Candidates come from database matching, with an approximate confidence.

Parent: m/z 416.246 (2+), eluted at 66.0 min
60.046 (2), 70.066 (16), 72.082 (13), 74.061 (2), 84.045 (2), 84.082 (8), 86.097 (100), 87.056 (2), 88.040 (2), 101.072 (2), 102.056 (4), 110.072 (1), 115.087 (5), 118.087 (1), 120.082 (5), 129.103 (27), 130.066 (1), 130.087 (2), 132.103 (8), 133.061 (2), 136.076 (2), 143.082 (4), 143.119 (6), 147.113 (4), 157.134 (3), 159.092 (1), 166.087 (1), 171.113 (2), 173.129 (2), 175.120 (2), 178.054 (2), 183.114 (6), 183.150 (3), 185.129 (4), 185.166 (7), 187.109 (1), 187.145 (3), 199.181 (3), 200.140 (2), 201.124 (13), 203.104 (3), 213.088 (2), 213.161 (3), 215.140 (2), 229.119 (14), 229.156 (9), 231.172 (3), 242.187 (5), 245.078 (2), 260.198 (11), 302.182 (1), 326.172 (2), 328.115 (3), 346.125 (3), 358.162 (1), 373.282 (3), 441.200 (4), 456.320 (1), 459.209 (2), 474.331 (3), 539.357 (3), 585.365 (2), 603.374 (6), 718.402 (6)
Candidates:
1. LDETLKL (confidence 99%)
Theoretical neutral mass: 830.4749 Da | Cleavages seen: 6 of 6 | Observed mass: 830.477 Da
Matched peaks: 74.061 is imm. T; 84.045 is imm. E-H2O; 84.082 is imm. K-NH3; 86.097 is imm. L/I; 88.040 is imm. D; 102.056 is imm. E; 132.103 is y1; 187.145 is internal-TL-CO; 201.124 is a2; 215.140 is internal-TL; 229.119 is b2; 229.156 is y4-NH3 2+; 242.187 is y2-H2O; 245.078 is internal-DE; 260.198 is y2; 328.115 is internal-DET-H2O; 346.125 is internal-DET; 358.162 is b3; 373.282 is y3; 441.200 is b4-H2O; 456.320 is y4-H2O; 459.209 is b4; 474.331 is y4; 585.365 is y5-H2O; 603.374 is y5; 718.402 is y6

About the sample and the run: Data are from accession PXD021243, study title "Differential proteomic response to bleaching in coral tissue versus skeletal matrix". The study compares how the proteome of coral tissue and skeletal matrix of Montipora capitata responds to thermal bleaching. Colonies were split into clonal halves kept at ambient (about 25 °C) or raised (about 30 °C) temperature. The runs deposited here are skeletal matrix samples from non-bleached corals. The sample: organism: Montipora capitata; material: skeletal matrix; treatment: non-bleached. Proteolytic enzyme: trypsin. Fragmentation was carried out by HCD, with Q Exactive as the instrument.